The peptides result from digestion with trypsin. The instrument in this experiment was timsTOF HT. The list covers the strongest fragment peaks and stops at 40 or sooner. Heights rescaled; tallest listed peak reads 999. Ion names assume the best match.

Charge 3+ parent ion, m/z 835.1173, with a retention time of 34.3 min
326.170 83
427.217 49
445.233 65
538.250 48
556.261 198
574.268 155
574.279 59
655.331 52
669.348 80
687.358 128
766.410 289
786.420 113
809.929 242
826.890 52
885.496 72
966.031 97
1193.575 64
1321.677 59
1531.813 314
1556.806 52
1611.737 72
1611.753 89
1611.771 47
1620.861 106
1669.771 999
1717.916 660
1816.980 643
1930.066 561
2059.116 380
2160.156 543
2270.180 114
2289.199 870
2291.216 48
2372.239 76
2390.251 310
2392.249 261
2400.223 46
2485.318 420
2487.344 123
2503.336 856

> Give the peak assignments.
y21 = 2289.20 | precursor = 2503.34 | y16 = 1717.92 | y17 = 1816.98 | y18 = 1930.07 | y20 = 2160.16 | y19 = 2059.12 | y14 = 1531.81 | y22 = 2390.25 | y14++ = 766.41 | y15++ = 809.93 | b5-H2O = 556.26 | b5 = 574.27 | b6 = 687.36 | b7 = 786.42 | b3-H2O = 326.17 | b6-H2O = 669.35 | y22-H2O = 2372.24 | b8 = 885.50 | b4 = 445.23 | y11 = 1193.58 | y12 = 1321.68 | b4-H2O = 427.22

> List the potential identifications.
LTETELVVSPLKGGPADEQTYKK [99%]